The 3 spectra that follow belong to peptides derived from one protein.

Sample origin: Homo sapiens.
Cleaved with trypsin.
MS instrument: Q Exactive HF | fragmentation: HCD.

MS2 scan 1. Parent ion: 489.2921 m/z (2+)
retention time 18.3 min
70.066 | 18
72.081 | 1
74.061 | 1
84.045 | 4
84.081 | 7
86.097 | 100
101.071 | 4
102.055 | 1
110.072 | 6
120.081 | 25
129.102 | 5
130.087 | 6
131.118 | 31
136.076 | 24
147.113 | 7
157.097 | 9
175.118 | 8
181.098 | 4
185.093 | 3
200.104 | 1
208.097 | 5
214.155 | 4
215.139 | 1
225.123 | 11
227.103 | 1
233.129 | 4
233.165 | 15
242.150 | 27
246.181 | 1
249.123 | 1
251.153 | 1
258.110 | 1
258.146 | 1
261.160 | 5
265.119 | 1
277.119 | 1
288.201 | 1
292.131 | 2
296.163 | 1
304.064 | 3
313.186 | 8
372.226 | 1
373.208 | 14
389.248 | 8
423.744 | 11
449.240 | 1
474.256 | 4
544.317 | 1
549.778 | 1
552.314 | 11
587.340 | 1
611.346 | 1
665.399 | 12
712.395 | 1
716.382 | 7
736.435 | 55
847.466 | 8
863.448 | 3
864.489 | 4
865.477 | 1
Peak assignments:
  175.12 y1
  288.20 y2
  389.25 y3
  552.31 y4
  665.40 y5
  736.44 y6
  864.49 y7
  242.15 b2
  313.19 b3
  372.23 y3-NH3
  847.47 y7-NH3
  423.74 y7-H2O^2
  225.12 b2-NH3
  296.16 b3-NH3
  214.16 a2
  200.10 internal QA
  215.14 internal TI
  265.12 internal YT
  449.24 internal ALYT
  74.06 imm. T
  84.05 imm. Q-NH3
  86.10 imm. L/I
  101.07 imm. Q
  136.08 imm. Y
Top hit: LQALYTIR
How sure: secure, 99%
Lower-ranked matches: -

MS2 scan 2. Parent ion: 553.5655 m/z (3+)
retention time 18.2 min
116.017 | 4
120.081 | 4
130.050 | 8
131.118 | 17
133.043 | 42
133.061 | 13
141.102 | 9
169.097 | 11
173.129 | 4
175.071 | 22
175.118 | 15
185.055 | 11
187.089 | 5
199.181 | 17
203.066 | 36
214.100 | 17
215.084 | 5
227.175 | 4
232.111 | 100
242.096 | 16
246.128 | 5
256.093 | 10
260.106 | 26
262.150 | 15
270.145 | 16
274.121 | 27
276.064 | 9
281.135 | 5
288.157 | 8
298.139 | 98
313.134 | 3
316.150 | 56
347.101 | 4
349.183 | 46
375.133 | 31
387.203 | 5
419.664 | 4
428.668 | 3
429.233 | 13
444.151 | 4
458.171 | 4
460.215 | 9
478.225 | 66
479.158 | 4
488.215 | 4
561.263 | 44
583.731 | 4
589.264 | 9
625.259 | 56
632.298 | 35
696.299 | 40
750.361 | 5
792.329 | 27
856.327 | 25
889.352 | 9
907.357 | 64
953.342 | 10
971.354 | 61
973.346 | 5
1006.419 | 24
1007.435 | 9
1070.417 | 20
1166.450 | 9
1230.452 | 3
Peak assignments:
  175.12 y1
  262.15 y2
  349.18 y3
  478.23 y4
  625.26 y5
  313.13 y5^2
  696.30 y6
  856.33 y7
  428.67 y7^2
  971.35 y8
  1070.42 y9
  1230.45 y10
  203.07 b2
  316.15 b3
  429.23 b4
  589.26 b5
  460.22 y4-H2O
  561.26 y5-CH4SO
  281.14 y5-CH4SO^2
  632.30 y6-CH4SO
  792.33 y7-CH4SO
  419.66 y7-H2O^2
  907.36 y8-CH4SO
  953.34 y8-H2O
  1006.42 y9-CH4SO
  1166.45 y10-CH4SO
  185.06 b2-H2O
  298.14 b3-H2O
  175.07 a2
  288.16 a3
  199.18 internal LI-CO
  227.18 internal LI
  232.11 internal C[Carbamidomethyl]V-CO
  246.13 internal IC[Carbamidomethyl]-CO
  260.11 internal C[Carbamidomethyl]V
  274.12 internal IC[Carbamidomethyl]
  276.06 internal DC[Carbamidomethyl]
  347.10 internal DC[Carbamidomethyl]A
  375.13 internal C[Carbamidomethyl]VD
  387.20 internal LIC[Carbamidomethyl]
  488.22 internal IC[Carbamidomethyl]VD
  133.04 imm. C(cam)
Top hit: DSLIC[Carbamidomethyl]VDC[Carbamidomethyl]AM[Oxidation]ESSR
How sure: secure, 99%
Lower-ranked matches: -

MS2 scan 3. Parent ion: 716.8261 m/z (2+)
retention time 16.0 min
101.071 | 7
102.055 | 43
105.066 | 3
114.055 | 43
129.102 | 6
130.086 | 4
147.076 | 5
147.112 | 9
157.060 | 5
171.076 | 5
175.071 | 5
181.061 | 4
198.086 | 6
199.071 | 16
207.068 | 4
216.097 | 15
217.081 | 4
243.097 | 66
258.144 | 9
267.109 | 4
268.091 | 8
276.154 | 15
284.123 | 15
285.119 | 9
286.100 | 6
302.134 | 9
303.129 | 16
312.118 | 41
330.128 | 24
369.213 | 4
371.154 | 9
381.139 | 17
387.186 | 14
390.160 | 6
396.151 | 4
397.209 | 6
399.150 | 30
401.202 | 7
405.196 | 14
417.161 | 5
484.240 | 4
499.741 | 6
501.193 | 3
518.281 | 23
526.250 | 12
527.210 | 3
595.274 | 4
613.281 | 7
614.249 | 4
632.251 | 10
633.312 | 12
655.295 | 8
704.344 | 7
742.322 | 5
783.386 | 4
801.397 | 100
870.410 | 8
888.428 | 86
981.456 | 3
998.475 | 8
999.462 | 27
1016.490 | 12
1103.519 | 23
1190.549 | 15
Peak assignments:
  147.11 y1
  276.15 y2
  405.20 y3
  518.28 y4
  633.31 y5
  704.34 y6
  801.40 y7
  401.20 y7^2
  888.43 y8
  1016.49 y9
  1103.52 y10
  1190.55 y11
  114.06 b1
  243.10 b2
  330.13 b3
  417.16 b4
  632.25 b6
  129.10 y1-H2O
  130.09 y1-NH3
  258.14 y2-H2O
  387.19 y3-H2O
  783.39 y7-H2O
  870.41 y8-H2O
  998.48 y9-H2O
  999.46 y9-NH3
  499.74 y9-H2O^2
  312.12 b3-H2O
  399.15 b4-H2O
  527.21 b5-H2O
  302.13 a3
  147.08 internal SS-CO
  157.06 internal SS-H2O
  175.07 internal SS
  198.09 internal SQ-H2O
  199.07 internal ES-H2O
  216.10 internal SQ
  217.08 internal ES
  284.12 internal PAD
  285.12 internal SSQ-H2O
  303.13 internal SSQ
  371.15 internal SPAD
  390.16 internal SSQS
  397.21 internal PADL
  526.25 internal PADLE
  655.30 internal PADLEE
  101.07 imm. Q
  102.06 imm. E
Top hit: [Acetyl]-AESSQSPADLEEK
How sure: secure, 99%
Lower-ranked matches: -

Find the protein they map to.
Ubl carboxyl-terminal hydrolase 18 (USP18, Q9UMW8).

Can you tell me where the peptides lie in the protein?
AESSQSPADLEEK (17-29), LQALYTIR (164-171), DSLICVDCAMESSR (174-187).

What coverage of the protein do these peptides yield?
The coverage comes to 35 of 372 residues, or 9%.